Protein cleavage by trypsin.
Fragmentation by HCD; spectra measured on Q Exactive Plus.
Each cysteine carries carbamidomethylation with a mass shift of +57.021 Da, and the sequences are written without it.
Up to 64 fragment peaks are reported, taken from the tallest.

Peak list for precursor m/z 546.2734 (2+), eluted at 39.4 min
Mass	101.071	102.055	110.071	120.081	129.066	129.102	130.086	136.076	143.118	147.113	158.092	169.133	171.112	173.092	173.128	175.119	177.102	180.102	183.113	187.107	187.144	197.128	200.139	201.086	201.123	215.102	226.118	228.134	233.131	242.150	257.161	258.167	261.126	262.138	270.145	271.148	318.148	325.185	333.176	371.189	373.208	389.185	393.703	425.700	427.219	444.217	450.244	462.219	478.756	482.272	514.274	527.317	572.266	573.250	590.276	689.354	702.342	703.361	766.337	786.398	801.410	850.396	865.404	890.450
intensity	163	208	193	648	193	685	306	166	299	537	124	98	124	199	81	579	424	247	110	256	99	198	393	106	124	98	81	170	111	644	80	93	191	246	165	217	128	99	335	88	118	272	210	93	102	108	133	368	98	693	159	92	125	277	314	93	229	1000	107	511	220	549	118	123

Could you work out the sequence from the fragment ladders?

Precursor m/z = 546.2734, charge = 2+, neutral mass = 1090.532 Da.

With water plus a proton (19.018) as the starting point, the y ladder from the C-terminus reads:
y1 147.113: +128.095 = K
y2 262.138: +115.025 = D
y3 333.176: +71.038 = A
y4 462.219: +129.043 = E
y5 590.276: +128.057 = Q
y6 703.361: +113.085 = L/I
y7 850.396: +147.035 = M(+15.99)
Remaining mass between the last y ion and MH+: 241.14 = a gap that may be L/I + Q (this step gives no order)

Beginning at a proton (1.007), read the b ions from the N-terminus:
b? 129.066: +128.059 = a gap that may be Q, or A + G (this step gives no order)
b? 242.150: +113.084 = L/I
b? 389.185: +147.035 = M(+15.99)

From these steps alone: <gap 128.059>LM[+15.9949]LQEADK. Each L may be isoleucine.

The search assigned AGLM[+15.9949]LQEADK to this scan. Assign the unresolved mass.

AG accounts for the 128.059 gap (calc. 128.059).
The peptide's calculated mass is 1090.533 Da.

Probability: 99%
Peak annotations:
| m/z | ion |
|---|---|
| 147.113 | y1 |
| 262.138 | y2 |
| 333.176 | y3 |
| 462.219 | y4 |
| 590.276 | y5 |
| 703.361 | y6 |
| 850.396 | y7 |
| 425.700 | y7++ |
| 129.066 | b2 |
| 242.150 | b3 |
| 389.185 | b4 |
| 129.102 | y1-H2O |
| 130.086 | y1-NH3 |
| 572.266 | y5-H2O |
| 573.250 | y5-NH3 |
| 786.398 | y7-CH4SO |
| 393.703 | y7-CH4SO++ |
| 325.185 | b4-CH4SO |
| 101.071 | a2 |
| 514.274 | p-CH4SO++ |
| 318.148 | int. GLM[+15.9949] |
| 371.189 | int. LQE |
| 102.055 | imm. E |